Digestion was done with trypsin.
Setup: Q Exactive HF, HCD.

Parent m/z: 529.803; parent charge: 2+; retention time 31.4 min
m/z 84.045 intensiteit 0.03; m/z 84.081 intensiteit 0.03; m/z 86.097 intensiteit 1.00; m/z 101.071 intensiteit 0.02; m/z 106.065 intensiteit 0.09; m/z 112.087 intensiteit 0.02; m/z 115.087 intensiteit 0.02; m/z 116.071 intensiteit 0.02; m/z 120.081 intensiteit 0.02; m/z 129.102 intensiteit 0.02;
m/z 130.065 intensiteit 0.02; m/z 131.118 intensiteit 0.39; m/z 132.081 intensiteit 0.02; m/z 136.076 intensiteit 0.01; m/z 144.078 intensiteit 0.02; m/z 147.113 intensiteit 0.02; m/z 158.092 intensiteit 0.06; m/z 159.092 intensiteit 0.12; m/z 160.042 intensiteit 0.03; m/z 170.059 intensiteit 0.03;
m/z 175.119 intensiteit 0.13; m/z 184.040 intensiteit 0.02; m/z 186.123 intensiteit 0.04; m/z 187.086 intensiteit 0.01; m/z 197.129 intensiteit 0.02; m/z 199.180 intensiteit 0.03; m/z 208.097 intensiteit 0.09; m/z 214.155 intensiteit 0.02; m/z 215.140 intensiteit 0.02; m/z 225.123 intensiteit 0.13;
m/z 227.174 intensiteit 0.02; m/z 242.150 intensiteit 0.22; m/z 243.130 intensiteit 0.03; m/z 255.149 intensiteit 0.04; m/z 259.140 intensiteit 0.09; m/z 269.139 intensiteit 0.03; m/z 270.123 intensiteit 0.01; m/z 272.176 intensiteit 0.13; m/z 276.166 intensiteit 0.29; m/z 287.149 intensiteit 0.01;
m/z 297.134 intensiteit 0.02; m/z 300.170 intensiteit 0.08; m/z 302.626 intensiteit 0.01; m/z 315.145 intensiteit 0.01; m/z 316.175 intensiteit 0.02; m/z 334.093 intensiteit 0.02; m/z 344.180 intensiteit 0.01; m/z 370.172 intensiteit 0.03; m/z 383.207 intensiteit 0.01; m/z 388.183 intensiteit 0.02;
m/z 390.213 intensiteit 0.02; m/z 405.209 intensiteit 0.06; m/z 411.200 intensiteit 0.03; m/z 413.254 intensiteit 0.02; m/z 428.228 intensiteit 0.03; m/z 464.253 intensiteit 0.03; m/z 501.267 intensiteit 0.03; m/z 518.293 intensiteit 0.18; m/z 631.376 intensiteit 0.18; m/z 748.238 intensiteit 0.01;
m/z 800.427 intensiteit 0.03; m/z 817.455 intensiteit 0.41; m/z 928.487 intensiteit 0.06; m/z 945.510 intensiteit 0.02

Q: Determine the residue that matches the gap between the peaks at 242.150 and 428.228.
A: The gap equals 186.078 and corresponds to tryptophan (W), which has a residue mass of 186.079.

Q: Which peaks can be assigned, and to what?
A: 175.12 is y1 | 276.17 is y2 | 405.21 is y3 | 518.29 is y4 | 631.38 is y5 | 817.46 is y6 | 945.51 is y7 | 242.15 is b2 | 428.23 is b3 | 158.09 is y1-NH3 | 259.14 is y2-NH3 | 388.18 is y3-NH3 | 501.27 is y4-NH3 | 800.43 is y6-NH3 | 928.49 is y7-NH3 | 464.25 is y7-H2O²⁺ | 225.12 is b2-NH3 | 411.20 is b3-NH3 | 214.16 is a2 | 199.18 is internal-IL-CO | 227.17 is internal-IL | 272.18 is internal-WI-CO | 287.15 is internal-QW-CO | 300.17 is internal-WI | 315.15 is internal-QW | 344.18 is internal-LET | 413.25 is internal-WIL | 84.05 is imm. E-H2O | 86.10 is imm. L/I | 101.07 is imm. Q | 112.09 is imm. R-NH3 | 159.09 is imm. W

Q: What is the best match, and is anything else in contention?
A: LQWILETR [0.99]

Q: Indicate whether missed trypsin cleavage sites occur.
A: The peptide contains none.

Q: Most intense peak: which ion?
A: Assignment for m/z 86.097: imm. L/I, i.e. the immonium ion of leucine or isoleucine.